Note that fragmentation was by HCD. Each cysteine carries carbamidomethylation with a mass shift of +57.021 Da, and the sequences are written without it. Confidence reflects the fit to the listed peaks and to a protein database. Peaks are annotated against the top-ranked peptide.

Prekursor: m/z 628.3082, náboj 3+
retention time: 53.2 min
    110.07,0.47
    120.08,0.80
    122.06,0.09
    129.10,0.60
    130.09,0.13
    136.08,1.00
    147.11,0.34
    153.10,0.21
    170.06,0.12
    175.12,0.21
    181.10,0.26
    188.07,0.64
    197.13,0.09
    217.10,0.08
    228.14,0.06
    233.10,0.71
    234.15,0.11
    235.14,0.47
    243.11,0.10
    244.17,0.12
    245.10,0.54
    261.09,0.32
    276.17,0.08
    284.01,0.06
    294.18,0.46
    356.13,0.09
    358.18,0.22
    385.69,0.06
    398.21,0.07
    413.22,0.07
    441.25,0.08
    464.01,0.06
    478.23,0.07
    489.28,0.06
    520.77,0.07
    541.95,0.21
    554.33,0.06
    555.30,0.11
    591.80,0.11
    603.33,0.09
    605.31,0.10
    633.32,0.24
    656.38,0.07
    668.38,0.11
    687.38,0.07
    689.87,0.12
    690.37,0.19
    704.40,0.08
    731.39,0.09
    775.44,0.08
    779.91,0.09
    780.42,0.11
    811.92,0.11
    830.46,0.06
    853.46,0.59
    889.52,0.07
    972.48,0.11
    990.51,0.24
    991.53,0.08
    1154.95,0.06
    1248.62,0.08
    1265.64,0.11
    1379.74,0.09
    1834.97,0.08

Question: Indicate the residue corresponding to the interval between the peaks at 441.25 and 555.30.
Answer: The gap comes to 114.05. The residue that fits is asparagine (N), residue mass 114.04.

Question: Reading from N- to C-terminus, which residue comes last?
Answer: K (lysine).

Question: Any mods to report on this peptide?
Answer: Yes, report oxidation on M4.

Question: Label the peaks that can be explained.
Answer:
110.07,immonium H
120.08,immonium F
129.10,y1-H2O
130.09,y1-NH3
147.11,y1
217.10,PM[+15.9949]-CO internal
228.14,IN internal
233.10,a2
245.10,PM[+15.9949] internal
261.09,b2
276.17,y2-H2O
294.18,y2
358.18,PM[+15.9949]I internal
413.22,GQIN internal
441.25,y3
555.30,y4
633.32,y11^2
668.38,y5
689.87,y12^2
690.37,y12^2 iso1
779.91,y14-CH4SO^2
780.42,y14-CH4SO^2 iso1
811.92,y14^2
853.46,y7
990.51,y8
1248.62,y11-NH3
1265.64,y11

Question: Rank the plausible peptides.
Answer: MEPM[+15.9949]IGFAHGQINFFK - 0.99

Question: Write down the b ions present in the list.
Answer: b2.

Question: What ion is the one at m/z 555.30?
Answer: The peak at m/z 555.30 comes from y4, that is, the last 4 residues (NFFK), charge 1+.